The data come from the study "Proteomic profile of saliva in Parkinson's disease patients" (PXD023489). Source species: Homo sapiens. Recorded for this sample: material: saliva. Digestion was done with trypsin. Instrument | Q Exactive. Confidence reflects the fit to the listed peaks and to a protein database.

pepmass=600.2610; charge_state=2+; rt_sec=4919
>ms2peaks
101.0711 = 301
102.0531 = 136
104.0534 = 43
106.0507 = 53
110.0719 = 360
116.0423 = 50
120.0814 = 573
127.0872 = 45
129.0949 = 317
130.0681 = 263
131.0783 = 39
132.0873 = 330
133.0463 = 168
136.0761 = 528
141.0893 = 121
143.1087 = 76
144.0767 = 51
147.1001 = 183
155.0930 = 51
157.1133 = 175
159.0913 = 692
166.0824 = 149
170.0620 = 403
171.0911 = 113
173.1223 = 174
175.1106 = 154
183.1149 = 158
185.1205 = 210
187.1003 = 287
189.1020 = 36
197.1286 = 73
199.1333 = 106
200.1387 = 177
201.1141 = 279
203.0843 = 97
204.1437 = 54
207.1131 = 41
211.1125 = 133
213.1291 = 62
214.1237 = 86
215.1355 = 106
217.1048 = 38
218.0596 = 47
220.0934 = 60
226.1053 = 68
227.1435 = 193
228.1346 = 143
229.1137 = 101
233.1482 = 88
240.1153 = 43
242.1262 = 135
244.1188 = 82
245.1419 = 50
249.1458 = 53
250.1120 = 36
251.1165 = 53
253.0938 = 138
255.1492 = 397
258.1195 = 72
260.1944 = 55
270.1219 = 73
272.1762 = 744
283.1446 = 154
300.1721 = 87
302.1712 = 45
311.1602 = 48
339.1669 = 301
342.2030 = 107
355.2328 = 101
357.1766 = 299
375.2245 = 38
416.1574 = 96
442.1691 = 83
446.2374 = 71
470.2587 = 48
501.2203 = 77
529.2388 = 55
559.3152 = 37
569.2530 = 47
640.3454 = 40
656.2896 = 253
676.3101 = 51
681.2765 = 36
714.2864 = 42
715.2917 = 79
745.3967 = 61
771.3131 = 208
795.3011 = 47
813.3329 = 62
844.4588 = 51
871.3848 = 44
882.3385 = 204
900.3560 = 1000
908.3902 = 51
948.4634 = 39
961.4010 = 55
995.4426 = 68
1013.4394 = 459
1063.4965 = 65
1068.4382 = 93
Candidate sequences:
- WIEDTIAENS with a sodium ion in place of a proton (+21.982 Da) (unlocalised), 0.90
Source protein: Kallikrein-1 (KLK1, P06870); Taxon: Homo sapiens; Observed mass: 1198.507 Da
Labelled peaks: y1 = 106.0507, immonium W = 159.0913, y2 = 220.0934, a2 = 272.1762, b2 = 300.1721, y6 = 656.2896, y7 = 771.3131, y8-H2O = 882.3385, y8 = 900.3560, y9-H2O = 995.4426, y9 = 1013.4394